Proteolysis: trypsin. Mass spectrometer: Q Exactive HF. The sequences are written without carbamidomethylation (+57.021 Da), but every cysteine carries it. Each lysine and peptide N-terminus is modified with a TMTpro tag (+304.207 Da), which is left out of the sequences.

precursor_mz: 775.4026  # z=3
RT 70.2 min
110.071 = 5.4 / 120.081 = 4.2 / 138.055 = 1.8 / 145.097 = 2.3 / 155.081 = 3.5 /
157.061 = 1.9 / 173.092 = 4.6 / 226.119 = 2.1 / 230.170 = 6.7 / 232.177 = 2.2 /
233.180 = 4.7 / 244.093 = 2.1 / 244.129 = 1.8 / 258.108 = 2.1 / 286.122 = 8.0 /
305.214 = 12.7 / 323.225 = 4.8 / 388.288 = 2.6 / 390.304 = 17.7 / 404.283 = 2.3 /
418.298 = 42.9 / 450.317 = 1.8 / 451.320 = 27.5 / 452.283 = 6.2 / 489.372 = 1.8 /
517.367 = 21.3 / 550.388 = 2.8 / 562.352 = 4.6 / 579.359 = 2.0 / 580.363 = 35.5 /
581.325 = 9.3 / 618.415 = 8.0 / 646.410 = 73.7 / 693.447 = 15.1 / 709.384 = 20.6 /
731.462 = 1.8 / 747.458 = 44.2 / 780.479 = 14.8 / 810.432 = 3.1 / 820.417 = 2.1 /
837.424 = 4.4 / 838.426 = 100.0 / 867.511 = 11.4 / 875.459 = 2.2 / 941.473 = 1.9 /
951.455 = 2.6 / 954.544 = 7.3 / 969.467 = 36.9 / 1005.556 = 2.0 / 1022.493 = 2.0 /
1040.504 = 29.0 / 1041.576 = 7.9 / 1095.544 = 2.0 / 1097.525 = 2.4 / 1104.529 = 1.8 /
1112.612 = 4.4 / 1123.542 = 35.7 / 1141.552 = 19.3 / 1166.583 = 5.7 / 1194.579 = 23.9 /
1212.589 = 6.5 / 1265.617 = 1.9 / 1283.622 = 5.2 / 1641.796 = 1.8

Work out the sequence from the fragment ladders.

Precursor at m/z 775.4026 and 3+, hence neutral mass 2323.186 Da.

y ions read from the C-terminal end; the starting point is water plus a proton (19.018):
y1 451.320: +432.302 = K(+304.21)
y2 580.363: +129.043 = E
y3 693.447: +113.084 = L/I
y4 780.479: +87.032 = S
y5 867.511: +87.032 = S
y6 954.544: +87.033 = S
y7 1041.576: +87.032 = S
y8 1112.612: +71.036 = A
Delta mass, final y ion to intact peptide (MH+): 1211.58 = an open gap

b series, N-terminal end first, starting from the mass of a proton (1.007):
b1 452.283: +451.276 = F with the terminal +304.21
b2 581.325: +129.042 = E
b3 709.384: +128.059 = Q
b4 838.426: +129.042 = E
b5 969.467: +131.041 = M
b6 1040.504: +71.037 = A
b7 1141.552: +101.048 = T
b8 1212.589: +71.037 = A
b9 1283.622: +71.033 = A

The matched sequence, FEQEMATAASSSSLEK, has a theoretical mass of 2323.186 Da. The mass differences alone cannot distinguish L from I.

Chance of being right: 99%
What each peak is: 120.081: imm. F, 145.097: internal AT-CO, 155.081: internal AT-H2O, 173.092: internal AT, 226.119: internal ATA-H2O, 244.129: internal ATA, 258.108: internal EQ, 305.214: cleaved tag, 451.320: y1+, 452.283: b1+, 562.352: y2-H2O+, 580.363: y2+, 581.325: b2+, 693.447: y3+, 709.384: b3+, 780.479: y4+, 810.432: a4+, 820.417: b4-H2O+, 838.426: b4+, 867.511: y5+, 941.473: a5+, 951.455: b5-H2O+, 954.544: y6+, 969.467: b5+, 1022.493: b6-H2O+, 1040.504: b6+, 1041.576: y7+, 1112.612: y8+, 1123.542: b7-H2O+, 1141.552: b7+, 1194.579: b8-H2O+, 1212.589: b8+, 1265.617: b9-H2O+, 1283.622: b9+